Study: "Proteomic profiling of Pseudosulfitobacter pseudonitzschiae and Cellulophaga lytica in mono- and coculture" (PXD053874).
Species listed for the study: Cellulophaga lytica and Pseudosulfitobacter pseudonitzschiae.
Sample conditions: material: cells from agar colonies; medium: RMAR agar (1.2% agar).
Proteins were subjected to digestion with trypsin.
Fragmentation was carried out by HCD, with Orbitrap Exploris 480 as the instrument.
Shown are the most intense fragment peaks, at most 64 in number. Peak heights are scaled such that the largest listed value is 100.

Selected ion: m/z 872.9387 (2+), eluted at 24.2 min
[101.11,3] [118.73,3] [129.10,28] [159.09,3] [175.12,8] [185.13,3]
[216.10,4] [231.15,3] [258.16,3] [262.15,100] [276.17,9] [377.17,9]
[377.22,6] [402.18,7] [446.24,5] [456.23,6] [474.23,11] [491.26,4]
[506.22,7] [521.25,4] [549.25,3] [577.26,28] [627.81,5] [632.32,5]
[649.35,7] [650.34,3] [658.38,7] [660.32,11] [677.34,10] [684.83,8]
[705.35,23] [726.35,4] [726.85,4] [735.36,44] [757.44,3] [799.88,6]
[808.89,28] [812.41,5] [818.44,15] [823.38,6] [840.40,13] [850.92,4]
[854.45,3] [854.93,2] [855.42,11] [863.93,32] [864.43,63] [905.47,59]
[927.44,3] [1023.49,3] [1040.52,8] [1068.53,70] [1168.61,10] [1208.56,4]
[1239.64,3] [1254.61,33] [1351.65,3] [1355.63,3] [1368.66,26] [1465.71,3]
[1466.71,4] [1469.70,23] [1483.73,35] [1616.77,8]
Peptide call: KFTNWYSLKAEDSR - 99%
Modified residues: none; Chemical formula: C79H117N21O24; Mass error: +2.8 ppm; Bonds covered: 12 of 13; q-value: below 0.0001; Protein: RagB/SusD domain-containing protein (Celly_2490, F0RI26); Residues: 380-393; Neutral mass: 1743.863 Da; Residues whose order the peaks leave open: E11-D12
Ion assignments:
175.12 y1
262.15 y2
506.22 y4
577.26 y5
705.35 y6
818.44 y7
905.47 y8
1068.53 y9
1254.61 y10
627.81 y10^2
1368.66 y11
684.83 y11^2
1469.70 y12
735.36 y12^2
1616.77 y13
808.89 y13^2
276.17 b2
377.22 b3
491.26 b4
677.34 b5
840.40 b6
927.44 b7
1040.52 b8
1168.61 b9
1239.64 b10
1483.73 b12
726.35 y12-H2O^2
726.85 y12-NH3^2
799.88 y13-H2O^2
258.16 b2-H2O
474.23 b4-NH3
660.32 b5-NH3
823.38 b6-NH3
1023.49 b8-NH3
1465.71 b12-H2O
101.11 a1
812.41 a6
863.93 parent-H2O^2
864.43 parent-NH3^2
216.10 internal TN
402.18 internal TNW
549.25 internal FTNW
159.09 imm(W)
1466.71 b12-H2O iso1